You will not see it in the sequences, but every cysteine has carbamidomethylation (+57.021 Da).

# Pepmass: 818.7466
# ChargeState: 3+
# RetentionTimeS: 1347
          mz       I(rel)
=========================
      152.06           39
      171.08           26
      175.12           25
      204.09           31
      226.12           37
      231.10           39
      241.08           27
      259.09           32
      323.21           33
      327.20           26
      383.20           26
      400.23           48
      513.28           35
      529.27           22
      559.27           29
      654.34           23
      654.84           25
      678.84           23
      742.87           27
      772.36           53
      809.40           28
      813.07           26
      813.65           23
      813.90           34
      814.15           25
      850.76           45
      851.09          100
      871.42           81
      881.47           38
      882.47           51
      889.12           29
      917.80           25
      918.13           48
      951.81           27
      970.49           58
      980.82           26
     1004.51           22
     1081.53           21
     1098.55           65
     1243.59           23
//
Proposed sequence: RQVEKEETNEIQVVNEEPQR
Confidence: 90%
Modifications: none
Molecular formula: C101H168N32O39
Theoretical neutral mass: 2453.2146 Da
Precursor mass error: +1.4 ppm
Explained intensity: 39%
Measured neutral mass: 2453.218 Da
Stretches of unproven order: R1-E4, K5-E10, N15-E16, P18-Q19
Peak identities: 175.12 -> y1 | 327.20 -> int. QVV | 383.20 -> y3-17 | 400.23 -> y3 | 513.28 -> b4 | 529.27 -> y4 | 678.84 -> b11^2 | 742.87 -> b12^2 | 772.36 -> y6 | 813.07 -> prec-17^3 | 871.42 -> y7 | 970.49 -> y8 | 1081.53 -> y9-17 | 1098.55 -> y9 | 1243.59 -> b10

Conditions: Digestion was done with trypsin. MS/MS fragmentation: HCD.